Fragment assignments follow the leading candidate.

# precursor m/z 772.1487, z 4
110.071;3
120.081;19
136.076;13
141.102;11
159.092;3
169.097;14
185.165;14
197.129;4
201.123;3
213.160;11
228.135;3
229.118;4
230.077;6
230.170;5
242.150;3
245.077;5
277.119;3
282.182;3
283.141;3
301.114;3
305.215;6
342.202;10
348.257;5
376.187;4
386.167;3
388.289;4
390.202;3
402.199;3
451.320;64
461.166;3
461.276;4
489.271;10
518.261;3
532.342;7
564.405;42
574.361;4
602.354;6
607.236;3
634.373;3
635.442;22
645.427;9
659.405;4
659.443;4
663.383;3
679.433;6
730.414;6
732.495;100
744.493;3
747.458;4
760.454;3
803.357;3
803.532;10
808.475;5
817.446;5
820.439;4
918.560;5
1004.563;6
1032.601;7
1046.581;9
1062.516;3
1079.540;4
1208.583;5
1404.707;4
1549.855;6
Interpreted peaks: y1 +K[TMTpro] = 451.320, y2 +L = 564.405, y3 +A = 635.442, y4 +P = 732.495, y5 +A = 803.532, y6 +D = 918.560, y7 +N = 1032.601, b2 +IV = 213.160, b3 +E = 342.202, b4 +F = 489.271, b5 +L = 602.354, b6 +Q = 730.414, b7 +S = 817.446, b9 +FD = 1079.540, b10 +E = 1208.583, b9-NH3 = 1062.516, b12-H2O = 1404.707, a2 = 185.165, a4 = 461.276, a5 = 574.361, int(AP-CO) = 141.102, int(AP) = 169.097, int(VE-CO) = 201.123, int(VE) = 229.118, int(ND) = 230.077, int(LQ) = 242.150, int(DE) = 245.077, int(EF) = 277.119, int(PAL) = 282.182, int(NDA) = 301.114, int(VEF) = 376.187, int(DGVN) = 386.167, int(EFL) = 390.202, int(EFLQ) = 518.261, F immonium = 120.081, tag ion = 305.215
Matches:
  IVEFLQSFDEITAMTGDGVNDAPALK[TMTpro] - 99%
Modified residues: a TMTpro tag on K26
Intensity explained: 77%
Bond coverage: 15 of 25
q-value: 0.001

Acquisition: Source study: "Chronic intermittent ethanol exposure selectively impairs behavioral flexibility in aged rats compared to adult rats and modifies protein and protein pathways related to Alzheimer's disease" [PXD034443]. The sample analysed here came from Rattus norvegicus. Experimental condition: material: hippocampus; time: young adult (8 weeks old at start); tmt mix: ethanol gavage and water gavage rats; fraction: 1. The sample was digested using trypsin. The experiment used Q Exactive HF as its mass spectrometer.